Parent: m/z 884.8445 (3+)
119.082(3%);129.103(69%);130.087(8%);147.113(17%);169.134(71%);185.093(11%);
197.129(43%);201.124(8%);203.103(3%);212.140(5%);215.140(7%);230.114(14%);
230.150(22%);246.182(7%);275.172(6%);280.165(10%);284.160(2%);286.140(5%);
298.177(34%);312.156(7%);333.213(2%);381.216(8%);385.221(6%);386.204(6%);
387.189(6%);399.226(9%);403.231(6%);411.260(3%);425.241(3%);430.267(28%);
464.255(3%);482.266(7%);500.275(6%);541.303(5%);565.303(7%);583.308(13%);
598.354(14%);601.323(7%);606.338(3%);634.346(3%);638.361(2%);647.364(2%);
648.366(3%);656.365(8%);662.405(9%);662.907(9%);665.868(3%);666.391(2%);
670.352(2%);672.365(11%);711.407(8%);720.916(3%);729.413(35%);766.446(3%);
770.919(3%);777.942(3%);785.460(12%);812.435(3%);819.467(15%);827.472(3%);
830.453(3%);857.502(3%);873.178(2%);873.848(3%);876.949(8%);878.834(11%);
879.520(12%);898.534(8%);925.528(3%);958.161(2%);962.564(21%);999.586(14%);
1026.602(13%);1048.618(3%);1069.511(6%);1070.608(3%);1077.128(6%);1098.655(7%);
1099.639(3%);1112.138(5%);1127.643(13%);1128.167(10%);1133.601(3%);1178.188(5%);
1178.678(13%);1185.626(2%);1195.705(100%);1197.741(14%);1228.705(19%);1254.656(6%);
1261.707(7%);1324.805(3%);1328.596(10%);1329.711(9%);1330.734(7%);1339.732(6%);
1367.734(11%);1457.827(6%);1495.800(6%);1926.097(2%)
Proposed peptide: PVTTTTKPVTTTTKPVTIINQPSVK - very strong
Mods: none; Molecular formula: C118H206N30O38; Theoretical neutral mass: 2651.5109 Da; Backbone bonds with an ion: 20 of 24; Protein match: Collagen alpha-3(VI) chain (COL6A3, P12111); Residues: 2882-2906; Measured neutral mass: 2651.512 Da; Residues the ladder does not order: P1-V2, P8-V9, N20-Q21
Assignments:
m/z 129.103: y1-H2O
m/z 130.087: y1-NH3
m/z 147.113: y1
m/z 169.134: a2
m/z 185.093: internal PS
m/z 197.129: b2
m/z 201.124: internal VT
m/z 203.103: internal TT
m/z 212.140: internal TK-H2O
m/z 215.140: internal TI
m/z 230.150: internal TK
m/z 246.182: y2
m/z 280.165: b3-H2O
m/z 284.160: internal PSV
m/z 298.177: b3
m/z 333.213: y3
m/z 381.216: b4-H2O
m/z 399.226: b4
m/z 411.260: internal PVTI
m/z 430.267: y4
m/z 482.266: b5-H2O
m/z 500.275: b5
m/z 541.303: y5-NH3
m/z 583.308: b6-H2O
m/z 598.354: y11++
m/z 601.323: b6
m/z 606.338: b12-NH3++
m/z 656.365: b13-H2O++
m/z 662.405: y12++
m/z 662.907: y12++ isotope
m/z 672.365: y6
m/z 711.407: b7-H2O
m/z 729.413: b7
m/z 777.942: b15++
m/z 785.460: y7
m/z 819.467: y23+++
m/z 827.472: b16++
m/z 878.834: parent-H2O+++
m/z 898.534: y8
m/z 925.528: b9
m/z 962.564: y18++
m/z 999.586: y9
m/z 1026.602: b10
m/z 1077.128: y20++
m/z 1098.655: y10
m/z 1099.639: a11
m/z 1112.138: b21++
m/z 1127.643: b11
m/z 1178.188: y22++
m/z 1178.678: y11-NH3
m/z 1195.705: y11
m/z 1228.705: y23++
m/z 1329.711: b13
m/z 1457.827: b14

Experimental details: The biological source of the sample is Homo sapiens. Sample conditions: material: cells; extract: HLA class I bound peptides (immunoprecipitation); fraction: SCX fraction 2. Fragmentation type: HCD.